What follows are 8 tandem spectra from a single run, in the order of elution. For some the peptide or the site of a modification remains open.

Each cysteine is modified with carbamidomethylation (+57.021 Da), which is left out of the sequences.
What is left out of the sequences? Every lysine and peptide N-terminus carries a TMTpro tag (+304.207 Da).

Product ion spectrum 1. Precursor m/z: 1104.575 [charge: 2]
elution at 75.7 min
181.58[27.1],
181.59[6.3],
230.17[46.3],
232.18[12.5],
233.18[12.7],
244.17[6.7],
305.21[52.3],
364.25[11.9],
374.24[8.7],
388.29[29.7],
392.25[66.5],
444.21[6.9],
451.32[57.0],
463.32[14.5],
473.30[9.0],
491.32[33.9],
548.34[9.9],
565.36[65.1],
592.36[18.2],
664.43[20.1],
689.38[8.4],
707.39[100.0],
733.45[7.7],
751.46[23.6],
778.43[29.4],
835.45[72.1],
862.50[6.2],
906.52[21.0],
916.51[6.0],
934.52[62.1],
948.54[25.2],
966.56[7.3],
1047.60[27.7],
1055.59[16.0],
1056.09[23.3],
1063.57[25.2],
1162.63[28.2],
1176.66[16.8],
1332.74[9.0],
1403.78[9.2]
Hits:
1. SVTDAGVIDS(ph)QSVNK (good, 95%)
PTMs: phosphorylation on S10; Calculated mass: 2207.1332 Da; Matched intensity: 84%; Source protein: Uncharacterized protein (PF3D7_1036900, A0A143ZYL5); Species: Plasmodium falciparum; Order taken from the database: S10-Q11
Fragment matches:
181.58[27.1] = unassigned,
181.59[6.3] = unassigned,
230.17[46.3] = unassigned,
232.18[12.5] = unassigned,
233.18[12.7] = unassigned,
244.17[6.7] = unassigned,
305.21[52.3] = tag ion,
364.25[11.9] = a1,
374.24[8.7] = unassigned,
388.29[29.7] = unassigned,
392.25[66.5] = b1,
444.21[6.9] = unassigned,
451.32[57.0] = y1,
463.32[14.5] = a2,
473.30[9.0] = b2-H2O,
491.32[33.9] = b2,
548.34[9.9] = y2-NH3,
565.36[65.1] = y2,
592.36[18.2] = b3,
664.43[20.1] = y3,
689.38[8.4] = b4-H2O,
707.39[100.0] = b4,
733.45[7.7] = y4-H2O,
751.46[23.6] = y4,
778.43[29.4] = b5,
835.45[72.1] = b6,
862.50[6.2] = y5-NH3,
906.52[21.0] = a7,
916.51[6.0] = b7-H2O,
934.52[62.1] = b7,
948.54[25.2] = y6-H3PO4,
966.56[7.3] = unassigned,
1047.60[27.7] = b8,
1055.59[16.0] = prec-H3PO4^2+,
1056.09[23.3] = prec-H3PO4^2+ 13C,
1063.57[25.2] = y7-H3PO4,
1162.63[28.2] = b9,
1176.66[16.8] = y8-H3PO4,
1332.74[9.0] = y10-H3PO4,
1403.78[9.2] = y11-H3PO4

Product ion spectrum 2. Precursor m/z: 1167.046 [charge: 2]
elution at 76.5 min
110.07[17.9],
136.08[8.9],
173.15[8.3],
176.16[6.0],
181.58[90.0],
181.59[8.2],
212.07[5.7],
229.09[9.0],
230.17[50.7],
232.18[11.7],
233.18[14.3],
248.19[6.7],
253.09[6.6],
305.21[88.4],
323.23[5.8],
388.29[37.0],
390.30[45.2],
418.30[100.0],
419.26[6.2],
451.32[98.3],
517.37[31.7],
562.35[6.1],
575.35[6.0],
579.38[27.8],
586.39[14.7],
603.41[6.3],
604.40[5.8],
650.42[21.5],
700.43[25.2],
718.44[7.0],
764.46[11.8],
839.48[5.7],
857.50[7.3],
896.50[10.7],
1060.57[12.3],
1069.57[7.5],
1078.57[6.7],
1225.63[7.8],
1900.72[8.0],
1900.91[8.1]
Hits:
1. IVSNS(ph)S(ph)GTNNMNAQK (tentative, 55%)
2. IVSNS(ph)SGT(ph)NNMNAQK (speculative, 30%)
3. IVSNSS(ph)GT(ph)NNMNAQK (speculative, 10%)
Same sequence; the site is what is uncertain.
Source protein: Glutamate dehydrogenase, putative (PF3D7_0802000, Q8IAM0); Species: Plasmodium falciparum
Fragment matches, taking the likeliest candidate:
110.07[17.9] = unassigned,
136.08[8.9] = unassigned,
173.15[8.3] = unassigned,
176.16[6.0] = unassigned,
181.58[90.0] = unassigned,
181.59[8.2] = unassigned,
212.07[5.7] = unassigned,
229.09[9.0] = int. NN,
230.17[50.7] = unassigned,
232.18[11.7] = unassigned,
233.18[14.3] = unassigned,
248.19[6.7] = unassigned,
253.09[6.6] = unassigned,
305.21[88.4] = tag ion,
323.23[5.8] = unassigned,
388.29[37.0] = unassigned,
390.30[45.2] = a1,
418.30[100.0] = b1,
419.26[6.2] = unassigned,
451.32[98.3] = y1,
517.37[31.7] = b2,
562.35[6.1] = y2-NH3,
575.35[6.0] = unassigned,
579.38[27.8] = y2,
586.39[14.7] = b3-H2O,
603.41[6.3] = unassigned,
604.40[5.8] = b3,
650.42[21.5] = y3,
700.43[25.2] = b4-H2O,
718.44[7.0] = b4,
764.46[11.8] = y4,
839.48[5.7] = unassigned,
857.50[7.3] = unassigned,
896.50[10.7] = unassigned,
1060.57[12.3] = unassigned,
1069.57[7.5] = unassigned,
1078.57[6.7] = unassigned,
1225.63[7.8] = unassigned,
1900.72[8.0] = unassigned,
1900.91[8.1] = unassigned

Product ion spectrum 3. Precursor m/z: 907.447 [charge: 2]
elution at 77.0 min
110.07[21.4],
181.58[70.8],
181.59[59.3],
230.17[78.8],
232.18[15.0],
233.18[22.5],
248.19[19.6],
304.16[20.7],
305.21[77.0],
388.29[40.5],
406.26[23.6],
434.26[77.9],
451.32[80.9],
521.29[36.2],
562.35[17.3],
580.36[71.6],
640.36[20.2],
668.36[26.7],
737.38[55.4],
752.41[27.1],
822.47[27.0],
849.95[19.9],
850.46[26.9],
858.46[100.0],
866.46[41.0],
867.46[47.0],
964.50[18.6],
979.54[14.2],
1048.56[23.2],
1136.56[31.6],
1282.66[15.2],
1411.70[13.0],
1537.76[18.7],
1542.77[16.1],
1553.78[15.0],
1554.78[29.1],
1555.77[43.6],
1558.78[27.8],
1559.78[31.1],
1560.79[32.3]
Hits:
1. ESFS(ph)INGDEK (firm, 99%)
PTMs: phosphorylation on S4; Calculated mass: 1812.8792 Da; Matched intensity: 54%; Source protein: Rhomboid-like protease (PF3D7_0506900, Q8I433); Species: Plasmodium falciparum; Order taken from the database: G7-D8
Fragment matches:
110.07[21.4] = unassigned,
181.58[70.8] = unassigned,
181.59[59.3] = unassigned,
230.17[78.8] = unassigned,
232.18[15.0] = unassigned,
233.18[22.5] = unassigned,
248.19[19.6] = unassigned,
304.16[20.7] = unassigned,
305.21[77.0] = tag ion,
388.29[40.5] = unassigned,
406.26[23.6] = a1,
434.26[77.9] = b1,
451.32[80.9] = y1,
521.29[36.2] = b2,
562.35[17.3] = y2-H2O,
580.36[71.6] = y2,
640.36[20.2] = a3,
668.36[26.7] = b3,
737.38[55.4] = b4-H3PO4,
752.41[27.1] = y4,
822.47[27.0] = unassigned,
849.95[19.9] = unassigned,
850.46[26.9] = b5-H3PO4,
858.46[100.0] = prec-H3PO4^2+,
866.46[41.0] = y5,
867.46[47.0] = unassigned,
964.50[18.6] = b6-H3PO4,
979.54[14.2] = y6,
1048.56[23.2] = y7-H3PO4,
1136.56[31.6] = b8-H3PO4,
1282.66[15.2] = y9-H3PO4,
1411.70[13.0] = unassigned,
1537.76[18.7] = unassigned,
1542.77[16.1] = unassigned,
1553.78[15.0] = unassigned,
1554.78[29.1] = unassigned,
1555.77[43.6] = unassigned,
1558.78[27.8] = unassigned,
1559.78[31.1] = unassigned,
1560.79[32.3] = unassigned

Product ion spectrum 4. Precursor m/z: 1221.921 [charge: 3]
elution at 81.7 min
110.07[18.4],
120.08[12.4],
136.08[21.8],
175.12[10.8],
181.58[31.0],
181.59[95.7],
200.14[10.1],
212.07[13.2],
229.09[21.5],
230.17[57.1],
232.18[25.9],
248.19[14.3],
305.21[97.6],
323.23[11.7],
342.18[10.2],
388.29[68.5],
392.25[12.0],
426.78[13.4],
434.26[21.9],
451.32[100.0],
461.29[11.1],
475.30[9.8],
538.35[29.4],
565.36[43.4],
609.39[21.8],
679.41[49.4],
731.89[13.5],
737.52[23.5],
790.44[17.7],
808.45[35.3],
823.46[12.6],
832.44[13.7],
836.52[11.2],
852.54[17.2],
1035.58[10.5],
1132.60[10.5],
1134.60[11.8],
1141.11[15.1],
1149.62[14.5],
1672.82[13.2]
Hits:
1. KDS(ph)NTSEQLNNS(ph)NNSLNNLENNK (speculative, 25%)
2. KDS(ph)NTS(ph)EQLNNSNNSLNNLENNK (speculative, 25%)
3. KDS(ph)NTSEQLNNSNNS(ph)LNNLENNK (speculative, 20%)
4. KDS(ph)NT(ph)SEQLNNSNNSLNNLENNK (speculative, 10%)
Same sequence; the site is what is uncertain.
Fragment matches, taking the likeliest candidate:
110.07[18.4] = unassigned,
120.08[12.4] = unassigned,
136.08[21.8] = unassigned,
175.12[10.8] = unassigned,
181.58[31.0] = unassigned,
181.59[95.7] = unassigned,
200.14[10.1] = unassigned,
212.07[13.2] = unassigned,
229.09[21.5] = unassigned,
230.17[57.1] = unassigned,
232.18[25.9] = unassigned,
248.19[14.3] = unassigned,
305.21[97.6] = tag ion,
323.23[11.7] = unassigned,
342.18[10.2] = int. LNN,
388.29[68.5] = unassigned,
392.25[12.0] = unassigned,
426.78[13.4] = b2^2+,
434.26[21.9] = unassigned,
451.32[100.0] = y1,
461.29[11.1] = b3-H3PO4^2+,
475.30[9.8] = unassigned,
538.35[29.4] = unassigned,
565.36[43.4] = y2,
609.39[21.8] = unassigned,
679.41[49.4] = y3,
731.89[13.5] = unassigned,
737.52[23.5] = b1,
790.44[17.7] = y4-H2O,
808.45[35.3] = y4,
823.46[12.6] = unassigned,
832.44[13.7] = unassigned,
836.52[11.2] = unassigned,
852.54[17.2] = b2,
1035.58[10.5] = y6,
1132.60[10.5] = y7-NH3,
1134.60[11.8] = unassigned,
1141.11[15.1] = unassigned,
1149.62[14.5] = y7,
1672.82[13.2] = unassigned

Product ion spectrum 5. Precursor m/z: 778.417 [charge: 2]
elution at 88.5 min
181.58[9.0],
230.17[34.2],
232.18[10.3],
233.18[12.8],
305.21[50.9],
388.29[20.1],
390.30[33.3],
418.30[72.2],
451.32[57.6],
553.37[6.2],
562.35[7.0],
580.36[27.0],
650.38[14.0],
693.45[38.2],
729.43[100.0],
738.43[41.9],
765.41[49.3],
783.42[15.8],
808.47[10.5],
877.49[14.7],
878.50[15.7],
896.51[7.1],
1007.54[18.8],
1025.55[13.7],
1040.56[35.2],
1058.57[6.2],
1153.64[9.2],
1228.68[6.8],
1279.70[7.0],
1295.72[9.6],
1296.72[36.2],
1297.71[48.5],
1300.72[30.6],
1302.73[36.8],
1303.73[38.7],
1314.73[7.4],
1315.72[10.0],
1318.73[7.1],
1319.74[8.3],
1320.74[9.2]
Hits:
1. LYS(ph)DIEK (firm, 99%)
PTMs: phosphorylation on S3; Calculated mass: 1554.8192 Da; Matched intensity: 56%; Source protein: LEM3/CDC50 family protein, putative (PF3D7_1029400, Q8IJB1); Species: Plasmodium falciparum; Order taken from the database: Y2-S3
Fragment matches:
181.58[9.0] = unassigned,
230.17[34.2] = unassigned,
232.18[10.3] = unassigned,
233.18[12.8] = unassigned,
305.21[50.9] = tag ion,
388.29[20.1] = unassigned,
390.30[33.3] = a1,
418.30[72.2] = b1,
451.32[57.6] = y1,
553.37[6.2] = a2,
562.35[7.0] = y2-H2O,
580.36[27.0] = y2,
650.38[14.0] = b3-H3PO4,
693.45[38.2] = y3,
729.43[100.0] = prec-H3PO4^2+,
738.43[41.9] = unassigned,
765.41[49.3] = b4-H3PO4,
783.42[15.8] = unassigned,
808.47[10.5] = y4,
877.49[14.7] = y5-H3PO4,
878.50[15.7] = b5-H3PO4,
896.51[7.1] = unassigned,
1007.54[18.8] = b6-H3PO4,
1025.55[13.7] = unassigned,
1040.56[35.2] = y6-H3PO4,
1058.57[6.2] = unassigned,
1153.64[9.2] = unassigned,
1228.68[6.8] = unassigned,
1279.70[7.0] = unassigned,
1295.72[9.6] = unassigned,
1296.72[36.2] = unassigned,
1297.71[48.5] = unassigned,
1300.72[30.6] = unassigned,
1302.73[36.8] = unassigned,
1303.73[38.7] = unassigned,
1314.73[7.4] = unassigned,
1315.72[10.0] = unassigned,
1318.73[7.1] = unassigned,
1319.74[8.3] = unassigned,
1320.74[9.2] = unassigned

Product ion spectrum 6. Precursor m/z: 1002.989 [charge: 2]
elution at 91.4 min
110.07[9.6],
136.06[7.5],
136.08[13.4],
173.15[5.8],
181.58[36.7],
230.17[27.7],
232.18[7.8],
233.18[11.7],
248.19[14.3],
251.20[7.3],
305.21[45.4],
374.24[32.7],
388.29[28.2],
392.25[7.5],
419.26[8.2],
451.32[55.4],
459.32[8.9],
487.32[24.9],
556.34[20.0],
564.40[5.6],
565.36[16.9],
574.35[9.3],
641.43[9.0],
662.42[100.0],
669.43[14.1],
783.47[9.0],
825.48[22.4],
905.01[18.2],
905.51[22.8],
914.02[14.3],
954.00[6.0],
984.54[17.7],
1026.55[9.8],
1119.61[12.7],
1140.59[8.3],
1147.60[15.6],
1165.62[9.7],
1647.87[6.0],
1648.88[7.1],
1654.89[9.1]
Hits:
1. S(ph)IS(ph)INSNYPNK (fair, 75%)
2. SIS(ph)INS(ph)NYPNK (speculative, 15%)
3. S(ph)ISINS(ph)NYPNK (speculative, 5%)
Same sequence; the site is what is uncertain.
Source protein: Calcium/calmodulin-dependent protein kinase, putative (PF3D7_1104900, Q8IIV3); Species: Plasmodium falciparum
Fragment matches, taking the likeliest candidate:
110.07[9.6] = unassigned,
136.06[7.5] = unassigned,
136.08[13.4] = imm(Y),
173.15[5.8] = unassigned,
181.58[36.7] = unassigned,
230.17[27.7] = unassigned,
232.18[7.8] = unassigned,
233.18[11.7] = unassigned,
248.19[14.3] = unassigned,
251.20[7.3] = unassigned,
305.21[45.4] = tag ion,
374.24[32.7] = unassigned,
388.29[28.2] = unassigned,
392.25[7.5] = unassigned,
419.26[8.2] = unassigned,
451.32[55.4] = y1,
459.32[8.9] = unassigned,
487.32[24.9] = b2-H3PO4,
556.34[20.0] = unassigned,
564.40[5.6] = unassigned,
565.36[16.9] = y2,
574.35[9.3] = unassigned,
641.43[9.0] = unassigned,
662.42[100.0] = y3,
669.43[14.1] = unassigned,
783.47[9.0] = unassigned,
825.48[22.4] = y4,
905.01[18.2] = unassigned,
905.51[22.8] = unassigned,
914.02[14.3] = unassigned,
954.00[6.0] = prec-H3PO4^2+,
984.54[17.7] = unassigned,
1026.55[9.8] = y6,
1119.61[12.7] = unassigned,
1140.59[8.3] = y7,
1147.60[15.6] = unassigned,
1165.62[9.7] = unassigned,
1647.87[6.0] = unassigned,
1648.88[7.1] = unassigned,
1654.89[9.1] = unassigned

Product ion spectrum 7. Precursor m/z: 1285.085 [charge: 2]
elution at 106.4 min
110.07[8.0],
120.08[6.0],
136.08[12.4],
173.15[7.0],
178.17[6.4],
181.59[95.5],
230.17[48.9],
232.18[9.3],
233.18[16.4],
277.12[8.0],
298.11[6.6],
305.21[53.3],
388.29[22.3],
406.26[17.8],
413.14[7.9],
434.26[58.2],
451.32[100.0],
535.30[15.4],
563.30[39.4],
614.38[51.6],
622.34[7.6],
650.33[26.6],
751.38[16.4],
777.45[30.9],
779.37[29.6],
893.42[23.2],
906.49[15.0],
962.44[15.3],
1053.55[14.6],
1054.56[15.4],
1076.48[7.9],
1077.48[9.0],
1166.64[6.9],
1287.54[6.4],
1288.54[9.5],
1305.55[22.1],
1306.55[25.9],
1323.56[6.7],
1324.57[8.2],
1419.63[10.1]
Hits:
1. EESENS(ph)NNDIFEYYK (firm, 99%)
PTMs: phosphorylation on S6; Calculated mass: 2568.1554 Da; Matched intensity: 70%; Source protein: Plasmodium RESA N-terminal domain-containing protein (PF3D7_0402100, Q8I205); Species: Plasmodium falciparum; Order taken from the database: S6-D9
Fragment matches:
110.07[8.0] = unassigned,
120.08[6.0] = imm(F),
136.08[12.4] = imm(Y),
173.15[7.0] = unassigned,
178.17[6.4] = unassigned,
181.59[95.5] = unassigned,
230.17[48.9] = unassigned,
232.18[9.3] = unassigned,
233.18[16.4] = unassigned,
277.12[8.0] = int. FE,
298.11[6.6] = unassigned,
305.21[53.3] = tag ion,
388.29[22.3] = unassigned,
406.26[17.8] = a1,
413.14[7.9] = unassigned,
434.26[58.2] = b1,
451.32[100.0] = y1,
535.30[15.4] = a2,
563.30[39.4] = b2,
614.38[51.6] = y2,
622.34[7.6] = a3,
650.33[26.6] = b3,
751.38[16.4] = a4,
777.45[30.9] = y3,
779.37[29.6] = b4,
893.42[23.2] = b5,
906.49[15.0] = y4,
962.44[15.3] = b6-H3PO4,
1053.55[14.6] = y5,
1054.56[15.4] = y5 13C,
1076.48[7.9] = b7-H3PO4,
1077.48[9.0] = b7-H3PO4 13C,
1166.64[6.9] = y6,
1287.54[6.4] = unassigned,
1288.54[9.5] = unassigned,
1305.55[22.1] = b9-H3PO4,
1306.55[25.9] = b9-H3PO4 13C,
1323.56[6.7] = unassigned,
1324.57[8.2] = unassigned,
1419.63[10.1] = unassigned

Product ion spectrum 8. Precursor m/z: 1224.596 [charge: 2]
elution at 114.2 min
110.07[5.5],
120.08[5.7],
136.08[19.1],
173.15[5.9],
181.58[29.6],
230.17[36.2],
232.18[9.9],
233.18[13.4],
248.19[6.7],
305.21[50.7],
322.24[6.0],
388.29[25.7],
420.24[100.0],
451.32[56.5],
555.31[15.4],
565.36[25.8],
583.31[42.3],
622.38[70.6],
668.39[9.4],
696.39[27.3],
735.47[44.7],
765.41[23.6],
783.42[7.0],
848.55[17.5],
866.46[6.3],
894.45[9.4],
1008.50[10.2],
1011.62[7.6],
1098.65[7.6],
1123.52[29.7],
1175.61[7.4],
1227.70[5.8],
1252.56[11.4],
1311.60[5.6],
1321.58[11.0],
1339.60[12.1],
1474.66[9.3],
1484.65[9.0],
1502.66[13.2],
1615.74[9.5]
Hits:
1. DYLS(ph)ENDESYLLGNK (firm, 99%)
PTMs: phosphorylation on S4; Calculated mass: 2447.1754 Da; Matched intensity: 76%; Source protein: Uncharacterized protein (PF3D7_1352400, A0A5K1K907); Species: Plasmodium falciparum; Order taken from the database: S4-D7
Fragment matches:
110.07[5.5] = unassigned,
120.08[5.7] = unassigned,
136.08[19.1] = imm(Y),
173.15[5.9] = unassigned,
181.58[29.6] = unassigned,
230.17[36.2] = unassigned,
232.18[9.9] = unassigned,
233.18[13.4] = unassigned,
248.19[6.7] = unassigned,
305.21[50.7] = tag ion,
322.24[6.0] = unassigned,
388.29[25.7] = unassigned,
420.24[100.0] = b1,
451.32[56.5] = y1,
555.31[15.4] = a2,
565.36[25.8] = y2,
583.31[42.3] = b2,
622.38[70.6] = y3,
668.39[9.4] = a3,
696.39[27.3] = b3,
735.47[44.7] = y4,
765.41[23.6] = b4-H3PO4,
783.42[7.0] = unassigned,
848.55[17.5] = y5,
866.46[6.3] = unassigned,
894.45[9.4] = b5-H3PO4,
1008.50[10.2] = b6-H3PO4,
1011.62[7.6] = y6,
1098.65[7.6] = y7,
1123.52[29.7] = b7-H3PO4,
1175.61[7.4] = prec-H3PO4^2+,
1227.70[5.8] = y8,
1252.56[11.4] = b8-H3PO4,
1311.60[5.6] = unassigned,
1321.58[11.0] = unassigned,
1339.60[12.1] = b9-H3PO4,
1474.66[9.3] = unassigned,
1484.65[9.0] = unassigned,
1502.66[13.2] = b10-H3PO4,
1615.74[9.5] = b11-H3PO4

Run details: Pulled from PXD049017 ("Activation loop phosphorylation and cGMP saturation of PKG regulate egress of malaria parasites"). The sample was sourced from Plasmodium falciparum 3D7. Saponin-lysed schizonts, urea extraction, LysC/trypsin digestion, TMTpro 18-plex labelling, SMOAC (TiO2 and Fe-NTA) phosphopeptide enrichment, high-pH reversed-phase fractionation; nanoLC on 50 cm EASY-Spray column, Orbitrap DDA with HCD MS2 and SPS MS3. Sample conditions: strain: 3D7; material: schizonts; treatment: compound 2 for 2 h then washout for 15 min; extract: phosphopeptides (SMOAC TiO2 and Fe-NTA), high pH reversed-phase fraction; tmt mix: PKG-GFP control, pkg T695A and pkg T695E lines (rapamycin treated), 3 biological x 2 technical replicates; fraction: 4. Peptides were produced with trypsin as the protease. Peptides were fragmented with HCD and the spectra were recorded on Orbitrap Eclipse.